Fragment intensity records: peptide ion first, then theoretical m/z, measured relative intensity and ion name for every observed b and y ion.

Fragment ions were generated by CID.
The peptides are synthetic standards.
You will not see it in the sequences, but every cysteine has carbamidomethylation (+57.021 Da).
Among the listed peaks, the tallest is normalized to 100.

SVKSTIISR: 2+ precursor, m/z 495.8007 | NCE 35
175.119 2 y1
187.108 4 b2
262.151 3 y2
315.203 3 b3
375.235 7 y3
402.751 100 y7^2
452.285 2 y8^2
488.319 7 y4
589.367 18 y5
616.366 2 b6
676.399 65 y6
729.451 1 b7
804.494 19 y7

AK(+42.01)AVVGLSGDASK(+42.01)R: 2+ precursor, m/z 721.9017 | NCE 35
242.150 9 b2
313.187 22 b3
341.218 8 b7^2
345.224 4 y2
384.734 6 b8^2
412.255 26 b4
413.245 2 b9^2
432.257 11 y3
466.743 3 y9^2
503.294 9 y4
511.324 33 b5
568.345 8 b6
601.330 2 y12^2
618.321 8 y5
675.342 48 y6
681.429 39 b7
686.383 1 y13^2
762.374 62 y7
768.461 23 b8
825.483 3 b9
875.458 16 y8
932.480 100 y9
940.510 6 b10
1011.547 9 b11
1031.548 57 y10
1098.579 4 b12
1130.616 18 y11
1201.654 19 y12
1268.684 5 b13

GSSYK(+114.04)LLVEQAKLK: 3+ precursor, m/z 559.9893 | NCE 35
230.168 1 y4^2
260.197 11 y2
294.197 1 y5^2
358.719 13 y6^2
375.693 2 b6^2
388.292 9 y3
395.156 2 b4
408.253 31 y7^2
432.235 4 b7^2
459.329 20 y4
464.795 20 y8^2
481.769 4 b8^2
521.337 20 y9^2
546.290 5 b9^2
587.388 24 y5
637.294 10 b5
642.406 53 y10^2
645.838 3 b11^2
709.886 18 b12^2
716.430 52 y6
723.938 99 y11^2
750.378 23 b6
766.428 12 b13^2
767.454 100 y12^2
810.970 2 y13^2
815.499 31 y7
863.462 14 b7
928.583 5 y8
962.531 5 b8
1041.667 1 y9
1091.573 2 b9

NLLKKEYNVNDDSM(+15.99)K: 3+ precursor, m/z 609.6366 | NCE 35
228.134 1 b2
294.148 1 y2
363.142 3 y6^2
381.180 24 y3
412.676 5 y7^2
445.261 9 b7^2
469.313 26 b4
496.207 23 y4
502.282 15 b8^2
551.229 7 y9^2
551.816 64 b9^2
597.408 5 b5
666.351 9 b11^2
679.798 43 y11^2
723.865 25 b12^2
725.277 100 y6
726.451 45 b6
743.846 3 y12^2
767.381 1 b13^2
800.388 95 y13^2
824.345 23 y7
840.898 8 b14^2
889.514 10 b7
938.388 9 y8
1003.557 7 b8
1101.452 3 y9
1102.625 4 b9

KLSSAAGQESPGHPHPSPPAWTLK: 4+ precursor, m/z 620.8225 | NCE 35
242.186 2 b2
308.177 2 b7^2
329.218 2 b3
358.211 2 y6^2
361.245 1 y3
372.206 3 b8^2
378.542 1 y10^3
406.737 37 y7^2
416.250 2 b4
417.542 2 b13^3
436.727 5 b9^2
450.253 1 y8^2
456.579 2 y12^3
475.586 3 y13^3
480.243 6 b10^2
487.287 6 b5
495.580 1 b15^3
498.779 14 y9^2
507.937 20 y14^3
528.770 4 b11^2
536.948 35 y15^3
547.324 5 y4
557.280 24 b12^2
558.325 17 b6
567.309 6 y10^2
579.962 7 y16^3
589.292 5 b18^3
615.346 2 b7
641.655 7 y18^3
645.322 2 b20^3
665.334 8 y19^3
674.336 2 b14^2
684.365 5 y12^2
689.013 4 y20^3
707.348 2 b21^3
712.875 9 y13^2
715.414 10 y6
718.024 7 y21^3
741.031 10 b22^3
743.405 47 b8
747.035 27 y22^3
761.402 100 y14^2
778.726 11 b23^3
784.729 31 y23^3
791.392 2 b16^2
804.918 45 y15^2
812.466 24 y7
834.908 13 b17^2
869.439 29 y16^2
872.447 12 b9
883.434 2 b18^2
899.499 4 y8
933.468 2 y17^2
959.479 4 b10
961.979 4 y18^2
996.551 8 y9
997.498 6 y19^2
1230.663 1 y11

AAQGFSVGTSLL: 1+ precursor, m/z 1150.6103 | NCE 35
475.230 5 b5
490.287 3 y5
562.262 3 b6
589.356 11 y6
661.330 22 b7
676.388 14 y7
718.352 11 b8
819.400 23 b9
823.456 3 y8
880.477 8 y9
906.432 26 b10
1008.536 22 y10
1019.516 100 b11

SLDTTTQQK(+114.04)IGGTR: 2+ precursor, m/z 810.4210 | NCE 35
276.167 11 y2
316.150 6 b3
333.188 19 y3
390.210 100 y4
417.198 13 b4
437.249 2 y7^2
501.278 4 y8^2
503.294 88 y5
518.246 7 b5
551.802 10 y9^2
559.278 3 b9^2
602.326 18 y10^2
615.820 12 b10^2
619.293 8 b6
644.331 11 b11^2
652.849 82 y11^2
672.841 11 b12^2
710.363 89 y12^2
723.365 7 b13^2
745.432 60 y6
747.352 26 b7
766.905 18 y13^2
873.490 81 y7
875.411 15 b8
1001.549 46 y8
1102.596 56 y9
1117.548 42 b9
1203.644 24 y10
1230.632 73 b10
1287.654 16 b11
1304.692 5 y11
1344.675 5 b12
1419.719 4 y12
1445.723 11 b13

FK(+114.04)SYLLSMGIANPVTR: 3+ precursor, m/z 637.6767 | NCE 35
236.648 2 y4^2
276.167 5 y2
293.669 1 y5^2
329.188 2 y6^2
375.235 4 y3
377.200 8 b5^2
385.730 8 y7^2
390.214 8 b2
414.240 11 y8^2
433.742 2 b6^2
472.288 49 y4
477.246 12 b3
479.761 14 y9^2
523.277 25 y10^2
542.778 14 b8^2
571.289 57 b9^2
579.819 6 y11^2
586.331 100 y5
627.831 75 b10^2
640.309 2 b4
657.368 83 y6
663.350 50 b11^2
717.892 13 y13^2
720.371 41 b12^2
753.393 18 b5
761.408 9 y14^2
768.898 11 b13^2
770.452 23 y7
818.432 10 b14^2
827.473 51 y8
866.477 17 b6
868.956 13 b15^2
882.477 6 y15^2
953.509 16 b7
958.514 3 y9
1045.546 4 y10
1084.550 5 b8
1141.571 10 b9